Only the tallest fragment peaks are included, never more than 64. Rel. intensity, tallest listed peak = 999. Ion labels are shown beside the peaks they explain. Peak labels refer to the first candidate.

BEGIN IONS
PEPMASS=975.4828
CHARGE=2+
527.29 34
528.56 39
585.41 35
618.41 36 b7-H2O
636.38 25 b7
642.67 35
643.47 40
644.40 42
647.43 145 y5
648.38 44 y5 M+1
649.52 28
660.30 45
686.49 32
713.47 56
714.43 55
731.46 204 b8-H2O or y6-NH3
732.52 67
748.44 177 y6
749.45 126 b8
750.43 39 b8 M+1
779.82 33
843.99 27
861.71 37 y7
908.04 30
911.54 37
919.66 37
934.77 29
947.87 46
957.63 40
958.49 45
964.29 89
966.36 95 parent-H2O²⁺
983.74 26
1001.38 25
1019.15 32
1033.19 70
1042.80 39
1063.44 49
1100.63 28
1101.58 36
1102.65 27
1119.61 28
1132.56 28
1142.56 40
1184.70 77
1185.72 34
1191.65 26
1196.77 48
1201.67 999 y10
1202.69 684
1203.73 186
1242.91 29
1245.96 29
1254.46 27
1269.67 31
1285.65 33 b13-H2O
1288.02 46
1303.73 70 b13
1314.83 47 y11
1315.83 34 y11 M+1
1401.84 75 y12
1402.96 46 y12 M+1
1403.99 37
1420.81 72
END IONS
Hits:
1) GESFGASIPNEITPEFVR, probability 90%
Mods: none
Calculated monoisotopic mass: 1948.9531 Da
Mass error: -1.0 ppm
Matched intensity: 45%
Bonds covered: 6 of 17
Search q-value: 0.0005
Order not shown by the fragments: G1-A6, P9-E11, P14-R18

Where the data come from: Species listed for the study: Bathymodiolus thermophilus and Bathymodiolus azoricus. Conditions of this sample: material: gill tissue. Digestion was done with trypsin. Fragment masses are of low resolution, good to about 0.5 m/z.